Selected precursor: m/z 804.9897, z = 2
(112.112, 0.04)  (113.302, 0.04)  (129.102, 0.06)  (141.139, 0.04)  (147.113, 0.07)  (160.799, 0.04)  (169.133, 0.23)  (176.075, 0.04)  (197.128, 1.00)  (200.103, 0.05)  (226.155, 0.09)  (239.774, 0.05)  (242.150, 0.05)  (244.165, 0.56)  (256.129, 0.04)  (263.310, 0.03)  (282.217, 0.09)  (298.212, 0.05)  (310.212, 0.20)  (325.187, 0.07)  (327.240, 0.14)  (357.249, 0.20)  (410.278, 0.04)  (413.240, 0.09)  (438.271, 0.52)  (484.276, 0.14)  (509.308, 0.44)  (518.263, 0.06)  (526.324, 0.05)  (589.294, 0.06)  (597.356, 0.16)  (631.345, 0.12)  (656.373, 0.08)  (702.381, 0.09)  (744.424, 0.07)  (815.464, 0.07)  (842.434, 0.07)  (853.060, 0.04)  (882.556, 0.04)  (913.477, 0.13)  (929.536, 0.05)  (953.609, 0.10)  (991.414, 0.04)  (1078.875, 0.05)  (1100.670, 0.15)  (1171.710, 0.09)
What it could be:
#1 [Delta:H(2)C(2)]-LGIQAFADALLIIPK, probability 90%
Modified residues: an acetaldehyde adduct on the N-terminus
Precursor mass error: -0.1 ppm
Source protein: T-complex protein 1 subunit zeta-2 (Cct6b, Q61390)
Location: 435-449
Species: Mus musculus
Peak annotations: 197.13 = b2; 244.17 = y2; 438.27 = b4; 509.31 = b5; 169.13 = a2; 357.25 = y3; 310.21 = b3; 1100.67 = y10; 913.48 = b9; 953.61 = y9; 1171.71 = y11; 282.22 = a3; 226.16 = y2-H2O; 413.24 = internal DALL; 656.37 = b6; 842.43 = b8; 147.11 = y1; 129.10 = y1-H2O; 298.21 = internal ALL; 242.15 = internal IQ; 200.10 = internal QA; 410.28 = a4; 112.11 = a1

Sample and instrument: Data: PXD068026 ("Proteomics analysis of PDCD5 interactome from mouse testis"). Sampled organism(s): Mus musculus. The study identifies proteins that interact with PDCD5 in mouse testis. PDCD5 was immunoprecipitated from wild type mouse testis and the co-purified proteins were identified by LC-MS/MS. Sample conditions: material: testis; genotype: wild type; extract: PDCD5 immunoprecipitate. The digesting enzyme was trypsin. Spectrometer: Q Exactive Plus. Peaks come from MaxQuant's processed lists, in which most multiply charged fragments are given as 1+.